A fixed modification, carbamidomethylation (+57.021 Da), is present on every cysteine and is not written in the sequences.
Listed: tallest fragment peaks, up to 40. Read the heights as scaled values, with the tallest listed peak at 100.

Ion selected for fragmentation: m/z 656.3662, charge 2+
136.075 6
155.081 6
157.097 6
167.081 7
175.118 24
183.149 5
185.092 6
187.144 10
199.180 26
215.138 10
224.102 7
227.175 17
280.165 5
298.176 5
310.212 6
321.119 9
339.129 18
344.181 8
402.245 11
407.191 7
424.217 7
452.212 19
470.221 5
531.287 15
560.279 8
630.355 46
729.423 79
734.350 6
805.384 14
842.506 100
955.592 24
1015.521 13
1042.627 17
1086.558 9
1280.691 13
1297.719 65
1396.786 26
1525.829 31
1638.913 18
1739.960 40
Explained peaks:
175.118: y1 +R
402.245: y3 +QV
531.287: y4 +E
630.355: y5 +V
729.423: y6 +V
842.506: y7 +L
955.592: y8 +L
1042.627: y9 +S
470.221: b5
339.129: b4-H2O
452.212: b5-H2O
155.081: int(GP)
157.097: int(PS-CO)
167.081: int(PS-H2O)
185.092: int(PS)
199.180: int(LL-CO)
227.175: int(LL)
280.165: int(PSL-H2O)
298.176: int(PSL)
Potential peptides:
#1 DGPSLLVVEQVR, almost certain, 99%
Intensity explained: 58%; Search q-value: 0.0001; Protein match: Leucine-rich repeat-containing protein 47 (LRRC47, Q8N1G4); Protein positions: 543-554; Taxon: Homo sapiens

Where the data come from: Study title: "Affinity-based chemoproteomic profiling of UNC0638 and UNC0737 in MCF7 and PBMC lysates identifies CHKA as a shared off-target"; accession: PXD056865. The sample is from Homo sapiens. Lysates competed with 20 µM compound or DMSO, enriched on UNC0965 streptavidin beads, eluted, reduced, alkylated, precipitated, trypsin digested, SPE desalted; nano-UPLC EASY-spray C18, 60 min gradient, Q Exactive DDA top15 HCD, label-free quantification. Experimental condition: strain: peripheral blood mononuclear cells; material: whole cell lysate; extract: affinity pull-down on immobilised UNC0965 (biotinylated UNC0638). Proteins were cut into peptides with trypsin. For these measurements the instrument was Q Exactive. Fragment peaks have been charge-reduced to 1+ wherever their charge could be determined.